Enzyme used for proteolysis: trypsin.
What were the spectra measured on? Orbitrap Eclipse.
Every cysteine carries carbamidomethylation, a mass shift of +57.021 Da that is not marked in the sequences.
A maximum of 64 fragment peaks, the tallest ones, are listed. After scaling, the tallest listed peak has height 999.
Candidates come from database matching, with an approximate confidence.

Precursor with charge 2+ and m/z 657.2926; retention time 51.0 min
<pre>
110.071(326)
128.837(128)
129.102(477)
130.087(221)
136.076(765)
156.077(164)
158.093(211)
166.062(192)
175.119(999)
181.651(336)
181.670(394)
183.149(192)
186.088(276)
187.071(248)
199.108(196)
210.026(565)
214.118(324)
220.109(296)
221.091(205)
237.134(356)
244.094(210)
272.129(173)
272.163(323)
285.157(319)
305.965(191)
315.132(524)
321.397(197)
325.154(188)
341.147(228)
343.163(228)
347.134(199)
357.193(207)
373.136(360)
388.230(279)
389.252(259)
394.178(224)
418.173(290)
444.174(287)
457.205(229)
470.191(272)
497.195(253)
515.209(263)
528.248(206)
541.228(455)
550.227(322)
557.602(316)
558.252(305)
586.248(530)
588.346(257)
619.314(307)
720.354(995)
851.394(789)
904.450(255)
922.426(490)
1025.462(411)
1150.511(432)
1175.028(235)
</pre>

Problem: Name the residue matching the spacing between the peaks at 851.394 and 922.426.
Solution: Subtraction gives 71.032, which matches the residue mass of alanine (A) (71.037).

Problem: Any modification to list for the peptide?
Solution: No, nothing to report.

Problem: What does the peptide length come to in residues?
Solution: It has 12 residues.

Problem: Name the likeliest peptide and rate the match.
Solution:
* YGGNAMTDDTLR 0.99

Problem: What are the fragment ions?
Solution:
| m/z | ion |
|---|---|
| 175.119 | y1 |
| 720.354 | y6 |
| 851.394 | y7 |
| 136.076 | imm Y |
| 922.426 | y8 |
| 1150.511 | y11 |
| 619.314 | y5 |
| 418.173 | int(NAMT) |
| 389.252 | y3 |
| 158.093 | y1-NH3 |
| 221.091 | b2 |

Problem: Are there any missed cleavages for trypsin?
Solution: No missed sites.